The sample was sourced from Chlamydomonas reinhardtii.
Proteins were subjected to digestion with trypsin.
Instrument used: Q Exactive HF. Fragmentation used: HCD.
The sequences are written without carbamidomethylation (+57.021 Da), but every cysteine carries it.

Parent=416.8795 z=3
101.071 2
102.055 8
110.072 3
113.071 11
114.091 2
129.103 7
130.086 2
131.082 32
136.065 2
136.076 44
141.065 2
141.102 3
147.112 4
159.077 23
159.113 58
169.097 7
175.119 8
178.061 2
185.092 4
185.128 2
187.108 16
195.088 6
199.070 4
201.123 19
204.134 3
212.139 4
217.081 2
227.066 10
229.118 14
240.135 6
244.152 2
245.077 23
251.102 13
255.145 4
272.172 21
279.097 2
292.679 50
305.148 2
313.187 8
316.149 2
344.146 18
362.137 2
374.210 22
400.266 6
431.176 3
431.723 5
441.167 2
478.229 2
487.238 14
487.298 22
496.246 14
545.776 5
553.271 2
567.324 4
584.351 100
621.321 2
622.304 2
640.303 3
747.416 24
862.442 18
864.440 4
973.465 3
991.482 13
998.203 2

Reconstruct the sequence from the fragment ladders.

Precursor neutral mass is 1247.617 Da (m/z 416.8795, charge state 3+).

The y-ion series, read from the C-terminus, with a start of 19.018 (water plus a proton):
y1 175.119: +156.101 = R
y2 272.172: +97.053 = P
y3 400.266: +128.094 = K
y4 487.298: +87.032 = S
y5 584.351: +97.053 = P
y6 747.416: +163.065 = Y
y7 862.442: +115.026 = D
y8 991.482: +129.040 = E
Remainder from the last y ion to MH+: 257.14 = tentatively E + K, or R + T, order unknown

So far the sequence reads <257.14>EDYPSKPR, with masses in place of the unread parts.

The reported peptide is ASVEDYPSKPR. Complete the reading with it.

Gap 257.14 -> ASV (257.138)
The peptide's calculated mass is 1247.615 Da.

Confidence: 0.99
Fragment assignments:
102.055,imm(E)
131.082,a2
136.076,imm(Y)
141.065,b2-H2O
159.077,b2
159.113,int SV-CO
169.097,int SV-H2O
175.119,y1
185.092,int PS
187.108,int SV
201.123,int VE-CO
217.081,int ED-CO
227.066,int ED-H2O
229.118,int VE
240.135,b3-H2O
244.152,y4²⁺
245.077,int ED
251.102,int DY-CO
255.145,y2-NH3
272.172,y2
279.097,int DY
292.679,y5²⁺
313.187,int PSK
316.149,int SVE
344.146,int VED
374.210,y6²⁺
400.266,y3
431.176,int SVED
431.723,y7²⁺
487.238,y8-H2O²⁺
487.298,y4
496.246,y8²⁺
545.776,y9²⁺
567.324,y5-NH3
584.351,y5
747.416,y6
862.442,y7
973.465,y8-H2O
991.482,y8